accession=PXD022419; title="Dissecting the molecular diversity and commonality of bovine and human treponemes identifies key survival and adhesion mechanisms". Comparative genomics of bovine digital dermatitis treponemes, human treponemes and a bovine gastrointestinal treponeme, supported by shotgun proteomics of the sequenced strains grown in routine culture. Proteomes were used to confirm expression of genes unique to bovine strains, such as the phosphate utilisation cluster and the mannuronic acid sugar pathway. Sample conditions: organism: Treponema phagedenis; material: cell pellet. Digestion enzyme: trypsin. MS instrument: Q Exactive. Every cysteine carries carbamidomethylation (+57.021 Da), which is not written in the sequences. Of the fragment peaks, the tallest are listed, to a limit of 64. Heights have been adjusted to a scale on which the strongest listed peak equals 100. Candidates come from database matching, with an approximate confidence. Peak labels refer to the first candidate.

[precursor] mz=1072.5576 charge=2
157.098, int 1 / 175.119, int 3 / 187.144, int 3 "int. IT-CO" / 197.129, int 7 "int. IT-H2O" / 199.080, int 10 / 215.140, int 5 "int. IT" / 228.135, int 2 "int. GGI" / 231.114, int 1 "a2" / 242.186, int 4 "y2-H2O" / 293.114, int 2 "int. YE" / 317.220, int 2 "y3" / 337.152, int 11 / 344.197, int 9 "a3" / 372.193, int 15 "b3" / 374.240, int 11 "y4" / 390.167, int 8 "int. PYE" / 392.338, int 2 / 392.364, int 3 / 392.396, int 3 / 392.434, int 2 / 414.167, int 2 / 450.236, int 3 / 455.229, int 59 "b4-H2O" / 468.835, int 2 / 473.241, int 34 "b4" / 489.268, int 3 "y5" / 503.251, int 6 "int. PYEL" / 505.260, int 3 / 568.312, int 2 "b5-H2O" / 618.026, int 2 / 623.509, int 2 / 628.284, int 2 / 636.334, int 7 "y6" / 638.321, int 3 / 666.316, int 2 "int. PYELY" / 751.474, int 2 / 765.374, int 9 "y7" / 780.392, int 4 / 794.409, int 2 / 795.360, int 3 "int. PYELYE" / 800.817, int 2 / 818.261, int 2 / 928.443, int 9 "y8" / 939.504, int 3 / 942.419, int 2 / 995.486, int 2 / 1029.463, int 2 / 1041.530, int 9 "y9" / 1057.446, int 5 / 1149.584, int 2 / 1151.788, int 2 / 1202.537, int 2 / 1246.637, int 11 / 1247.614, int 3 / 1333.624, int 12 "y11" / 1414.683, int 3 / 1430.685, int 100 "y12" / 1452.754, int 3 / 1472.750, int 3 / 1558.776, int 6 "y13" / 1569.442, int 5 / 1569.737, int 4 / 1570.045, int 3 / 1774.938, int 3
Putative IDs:
  [Gln->pyro-Glu]-QFITLKPYELYEFDGGIK | confident, 99%
Mods: cyclisation to pyroglutamate on the N-terminus
Molecular formula: C104H150N20O29
Calculated mass: 2143.0878 Da
Precursor mass error: +6.0 ppm
Share of listed intensity explained: 73%
Neutral mass: 2143.101 Da